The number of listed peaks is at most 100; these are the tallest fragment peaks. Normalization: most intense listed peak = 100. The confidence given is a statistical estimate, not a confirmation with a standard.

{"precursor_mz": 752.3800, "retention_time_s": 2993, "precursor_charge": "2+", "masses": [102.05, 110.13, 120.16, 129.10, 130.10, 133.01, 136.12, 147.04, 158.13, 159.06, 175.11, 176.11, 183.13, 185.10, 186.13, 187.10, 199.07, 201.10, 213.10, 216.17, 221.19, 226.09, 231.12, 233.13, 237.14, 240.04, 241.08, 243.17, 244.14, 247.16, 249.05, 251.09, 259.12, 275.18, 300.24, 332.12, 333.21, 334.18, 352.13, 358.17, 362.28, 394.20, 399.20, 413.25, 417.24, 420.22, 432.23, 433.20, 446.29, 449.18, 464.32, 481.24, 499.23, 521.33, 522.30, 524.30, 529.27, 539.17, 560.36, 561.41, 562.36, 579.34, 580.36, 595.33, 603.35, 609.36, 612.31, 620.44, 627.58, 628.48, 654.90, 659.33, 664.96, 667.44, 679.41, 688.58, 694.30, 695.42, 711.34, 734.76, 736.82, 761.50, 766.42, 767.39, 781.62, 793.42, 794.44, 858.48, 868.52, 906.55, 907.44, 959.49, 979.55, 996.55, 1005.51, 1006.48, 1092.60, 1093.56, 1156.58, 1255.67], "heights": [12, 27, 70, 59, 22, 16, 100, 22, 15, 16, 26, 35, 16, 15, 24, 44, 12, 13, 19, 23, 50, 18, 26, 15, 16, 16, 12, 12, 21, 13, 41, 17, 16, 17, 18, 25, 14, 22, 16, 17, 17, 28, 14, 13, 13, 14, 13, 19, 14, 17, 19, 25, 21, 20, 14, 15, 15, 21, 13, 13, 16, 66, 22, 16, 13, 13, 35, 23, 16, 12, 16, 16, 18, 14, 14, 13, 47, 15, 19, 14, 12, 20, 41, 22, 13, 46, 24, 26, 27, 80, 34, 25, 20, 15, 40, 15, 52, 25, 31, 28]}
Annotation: 147.04 (y1 +K) | 275.18 (y2 +K) | 362.28 (y3 +S) | 522.30 (y4 +C[Carbamidomethyl]) | 579.34 (y5 +G) | 694.30 (y6 +D) | 793.42 (y7 +V) | 906.55 (y8 +L) | 1005.51 (y9 +V) | 1092.60 (y10 +S) | 1255.67 (y11 +Y) | 249.05 (b2 +FT) | 499.23 (b4 +YS) | 711.34 (b6 +VL) | 129.10 (y1-H2O) | 231.12 (b2-H2O) | 394.20 (b3-H2O) | 481.24 (b4-H2O) | 221.19 (a2) | 136.12 (immonium Y) | 695.42 (y6 iso1) | 794.44 (y7 iso1) | 907.44 (y8 iso1) | 1006.48 (y9 iso1) | 1093.56 (y10 iso1)
Sequence: FTYSVLVDGC[Carbamidomethyl]SKK (very high, 99%)
PTMs: carbamidomethylation on C10
Matched intensity: 39%
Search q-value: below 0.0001
Protein match: Collagen alpha-2(I) chain (Col1a2, Q01149)
Location: 1314-1326
Taxon: Mus musculus
Observed mass: 1502.745 Da

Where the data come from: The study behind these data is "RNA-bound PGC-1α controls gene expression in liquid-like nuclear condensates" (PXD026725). Sample origin: Mus musculus. Protease: trypsin. Fragment tolerance: 0.5 m/z.